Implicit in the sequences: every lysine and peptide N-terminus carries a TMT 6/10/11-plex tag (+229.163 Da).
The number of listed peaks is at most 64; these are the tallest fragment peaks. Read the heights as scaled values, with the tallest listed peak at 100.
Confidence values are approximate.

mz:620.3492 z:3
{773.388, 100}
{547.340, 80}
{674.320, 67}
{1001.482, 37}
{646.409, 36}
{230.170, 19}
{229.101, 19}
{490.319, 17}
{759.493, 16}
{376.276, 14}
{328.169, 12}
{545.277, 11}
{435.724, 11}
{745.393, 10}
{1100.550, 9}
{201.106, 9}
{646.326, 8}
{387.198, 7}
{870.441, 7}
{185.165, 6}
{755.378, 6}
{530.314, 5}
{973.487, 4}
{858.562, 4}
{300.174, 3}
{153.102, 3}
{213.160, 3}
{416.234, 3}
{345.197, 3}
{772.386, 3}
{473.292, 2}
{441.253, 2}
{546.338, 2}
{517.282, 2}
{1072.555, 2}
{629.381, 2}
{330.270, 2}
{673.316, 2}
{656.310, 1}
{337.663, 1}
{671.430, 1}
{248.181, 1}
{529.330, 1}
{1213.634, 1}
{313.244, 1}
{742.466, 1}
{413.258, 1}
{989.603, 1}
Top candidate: DAEEVPMVLVGNK
Assignment confidence: firm, 99%
Chemical formula: C76[13C]8H141N17[15N]2O25S; Monoisotopic mass: 1858.0276 Da; Precursor error: -1.0 ppm; Intensity explained: 93%; Bonds covered: 12 of 12; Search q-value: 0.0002; Protein match: Ras-like protein 1 (Ras85D, P08646); Residues: 105-117; Measured neutral mass: 1858.026 Da
Peak identities: 376.28 -> y1, 490.32 -> y2, 547.34 -> y3, 646.41 -> y4, 759.49 -> y5, 858.56 -> y6, 989.60 -> y7, 345.20 -> b1, 416.23 -> b2, 545.28 -> b3, 674.32 -> b4, 773.39 -> b5, 870.44 -> b6, 1001.48 -> b7, 1100.55 -> b8, 1213.63 -> b9, 473.29 -> y2-NH3, 529.33 -> y3-H2O, 530.31 -> y3-NH3, 629.38 -> y4-NH3, 742.47 -> y5-NH3, 656.31 -> b4-H2O, 755.38 -> b5-H2O, 517.28 -> a3, 646.33 -> a4, 745.39 -> a5, 973.49 -> a7, 1072.56 -> a8, 185.17 -> internal-VL-CO, 201.11 -> internal-PM-CO, 213.16 -> internal-VL, 229.10 -> internal-PM, 328.17 -> internal-VPM, 441.25 -> internal-PMVL, 230.17 -> intact tag

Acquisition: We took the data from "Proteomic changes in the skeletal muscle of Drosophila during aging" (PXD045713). The origin of the sample is Drosophila melanogaster. Enzyme: trypsin. The instrument was Orbitrap Fusion, and the fragmentation method was HCD.